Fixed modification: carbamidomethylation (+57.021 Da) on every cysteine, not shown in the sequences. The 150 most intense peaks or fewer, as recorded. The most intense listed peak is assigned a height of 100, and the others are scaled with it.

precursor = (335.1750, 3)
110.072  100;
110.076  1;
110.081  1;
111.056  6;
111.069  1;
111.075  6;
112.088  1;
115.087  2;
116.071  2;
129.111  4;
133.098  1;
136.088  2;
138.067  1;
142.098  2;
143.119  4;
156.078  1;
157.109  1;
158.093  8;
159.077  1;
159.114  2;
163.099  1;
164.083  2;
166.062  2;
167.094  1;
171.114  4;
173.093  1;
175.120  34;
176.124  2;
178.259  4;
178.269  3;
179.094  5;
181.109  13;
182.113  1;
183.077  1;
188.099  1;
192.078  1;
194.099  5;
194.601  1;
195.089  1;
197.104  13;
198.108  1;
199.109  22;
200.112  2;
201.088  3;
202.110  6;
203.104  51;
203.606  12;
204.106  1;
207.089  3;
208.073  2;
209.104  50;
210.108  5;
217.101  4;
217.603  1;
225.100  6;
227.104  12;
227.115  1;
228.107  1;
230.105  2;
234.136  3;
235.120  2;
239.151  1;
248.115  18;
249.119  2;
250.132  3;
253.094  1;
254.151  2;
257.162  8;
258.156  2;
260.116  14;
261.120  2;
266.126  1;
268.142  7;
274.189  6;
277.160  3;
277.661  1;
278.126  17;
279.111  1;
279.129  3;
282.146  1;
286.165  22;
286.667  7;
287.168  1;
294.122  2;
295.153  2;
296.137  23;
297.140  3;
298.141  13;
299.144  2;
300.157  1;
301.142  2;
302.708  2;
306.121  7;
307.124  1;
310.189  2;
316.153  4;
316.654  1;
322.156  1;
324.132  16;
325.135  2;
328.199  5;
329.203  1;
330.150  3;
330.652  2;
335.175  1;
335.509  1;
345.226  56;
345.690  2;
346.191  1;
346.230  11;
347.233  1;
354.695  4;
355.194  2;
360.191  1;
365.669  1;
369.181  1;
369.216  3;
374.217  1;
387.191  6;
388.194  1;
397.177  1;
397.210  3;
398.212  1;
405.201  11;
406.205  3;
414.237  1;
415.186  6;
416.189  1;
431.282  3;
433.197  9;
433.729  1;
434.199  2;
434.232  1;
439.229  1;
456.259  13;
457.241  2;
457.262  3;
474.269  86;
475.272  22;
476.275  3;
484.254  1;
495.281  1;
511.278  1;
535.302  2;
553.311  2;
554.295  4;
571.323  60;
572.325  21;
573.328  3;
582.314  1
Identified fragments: immonium H at 110.072, immonium R-NH3 at 112.088, internal AV-CO at 143.119, y1-H2O at 157.109, y1-NH3 at 158.093, internal AS at 159.077, internal AV at 171.114, internal EA-CO at 173.093, y1 at 175.120, y1 isotope at 176.124, a2 at 181.109, a2 isotope at 182.113, internal EA-H2O at 183.077, internal SH-CO at 197.104, internal SH-CO isotope at 198.108, internal PE-CO at 199.109, internal PE-CO isotope at 200.112, internal EA at 201.088, internal SH-H2O at 207.089, b2 at 209.104, b2 isotope at 210.108, b4^2+ at 217.101, b4^2+ isotope at 217.603, internal SH at 225.100, internal PE at 227.104, internal PE isotope at 228.107, internal HP at 235.120, y2-NH3 at 257.162, a3 at 268.142, y2 at 274.189, y5-H2O^2+ at 277.160, y5-H2O^2+ isotope at 277.661, b3-H2O at 278.126, b3-H2O isotope at 279.129, internal EAV-H2O at 282.146, y5^2+ at 286.165, y5^2+ isotope at 286.667, y5^2+ 2nd isotope at 287.168, b3 at 296.137, b3 isotope at 297.140, internal PEA at 298.141, internal PEA isotope at 299.144, internal EAV at 300.157, y3-NH3 at 328.199, y3-NH3 isotope at 329.203, b6^2+ at 330.150, b6^2+ isotope at 330.652, prec^3+ at 335.175, prec^3+ isotope at 335.509, y3 at 345.226, y6-H2O^2+ at 345.690, y6-H2O^2+ isotope at 346.191, y3 isotope at 346.230, y3 2nd isotope at 347.233, y6^2+ at 354.695, y6^2+ isotope at 355.194, b7^2+ at 365.669, internal PEAV at 397.210, internal PEAV isotope at 398.212, a4 at 405.201, a4 isotope at 406.205, b4-H2O at 415.186, b4-H2O isotope at 416.189, b4 at 433.197, y8^2+ at 433.729, b4 isotope at 434.199, y8^2+ isotope at 434.232, y4-H2O at 456.259, y4-NH3 at 457.241, y4-H2O isotope at 457.262, y4 at 474.269, y4 isotope at 475.272, y4 2nd isotope at 476.275, y5-H2O at 553.311, y5-NH3 at 554.295, y5 at 571.323, y5 isotope at 572.325, y5 2nd isotope at 573.328
Best hit: HASHPEAVR, confident
Theoretical neutral mass: 1002.4995 Da | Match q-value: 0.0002 | Protein: 4-deoxy-L-threo-5-hexosulose-uronate ketol-isomerase (kduI, Q2K139) | Precursor neutral mass: 1002.503 Da

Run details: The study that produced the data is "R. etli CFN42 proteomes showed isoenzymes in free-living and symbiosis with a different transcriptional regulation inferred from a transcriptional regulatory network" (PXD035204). The biological material was derived from Rhizobium etli CFN 42. The sample: strain: CFN42; material: bacteroids from root nodules; setting: symbiosis with Phaseolus vulgaris; time: 18 days post-inoculation. Digestion enzyme: trypsin. Acquired on LTQ with HCD.